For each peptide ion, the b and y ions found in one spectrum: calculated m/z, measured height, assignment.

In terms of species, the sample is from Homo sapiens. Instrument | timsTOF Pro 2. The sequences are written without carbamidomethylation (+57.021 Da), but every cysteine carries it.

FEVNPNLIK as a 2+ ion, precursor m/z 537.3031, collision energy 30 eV
260.1969 20 y2
277.1183 43 b2
373.2809 17 y3
376.1867 17 b3
487.3239 15 y4
490.2296 7 b4
584.3766 90 y5
587.2824 9 b5
698.4196 100 y6
701.3253 13 b6
797.4880 94 y7
814.4094 7 b7
926.5306 31 y8
927.4935 11 b8

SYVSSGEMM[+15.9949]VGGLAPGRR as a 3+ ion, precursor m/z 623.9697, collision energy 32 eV
251.1026 9 b2
331.2201 3 y2
350.1711 4 b3
388.2415 4 y3
392.2328 6 y8 2+
437.2031 9 b4
485.2943 4 y4
515.2847 5 y10 2+
524.2351 2 b5
556.3314 5 y5
580.8050 10 y11 2+
581.2566 2 b6
645.3263 8 y12 2+
673.8370 14 y13 2+
710.2991 1 b7
717.3530 22 y14 2+
726.4370 4 y7
760.8690 100 y15 2+
783.4584 2 y8
810.4033 36 y16 2+
882.5268 1 y9
891.9349 5 y17 2+
988.3751 1 b9

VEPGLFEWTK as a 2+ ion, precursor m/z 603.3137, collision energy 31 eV
229.1183 97 b2
248.1605 37 y2
434.2398 39 y3
563.2824 53 y4
710.3508 62 y5
823.4349 27 y6
880.4564 31 y7
977.5091 100 y8
1106.5516 7 y9

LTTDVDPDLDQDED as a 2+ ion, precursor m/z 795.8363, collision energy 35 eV
431.2137 42 b4
506.1729 72 y4
530.2820 26 b5
621.1998 100 y5
645.3090 94 b6
734.2839 31 y6
742.3618 51 b7
849.3109 32 y7
857.3887 39 b8
946.3636 18 y8
970.4728 46 b9
1061.3905 35 y9
1213.5583 24 b11
1328.5852 45 b12

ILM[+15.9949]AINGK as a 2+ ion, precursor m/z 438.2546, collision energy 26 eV
227.1754 33 b2
318.1772 52 y3
374.2108 26 b3
431.2613 46 y4
445.2479 17 b4
502.2984 82 y5
649.3338 100 y6
729.3964 13 b7
762.4178 50 y7

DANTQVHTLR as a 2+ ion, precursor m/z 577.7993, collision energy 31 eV
288.2030 17 y2
301.1143 52 b3
389.2507 40 y3
402.1619 28 b4
526.3096 99 y4
530.2205 8 b5
625.3780 49 y5
629.2889 20 b6
753.4366 100 y6
766.3478 34 b7
854.4843 94 y7
867.3955 18 b8
968.5272 19 y8
980.4796 12 b9

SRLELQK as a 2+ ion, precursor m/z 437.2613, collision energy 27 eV
244.1404 10 b2
275.1714 2 y2
357.2245 16 b3
388.2554 14 y3
486.2671 73 b4
517.2980 16 y4
599.3511 74 b5
630.3821 3 y5
727.4097 100 b6
786.4832 18 y6

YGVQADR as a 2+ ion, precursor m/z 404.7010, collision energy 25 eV
221.0921 8 b2
290.1459 4 y2
320.1605 1 b3
361.1830 21 y3
448.2191 4 b4
489.2416 23 y4
588.3100 23 y5
645.3315 100 y6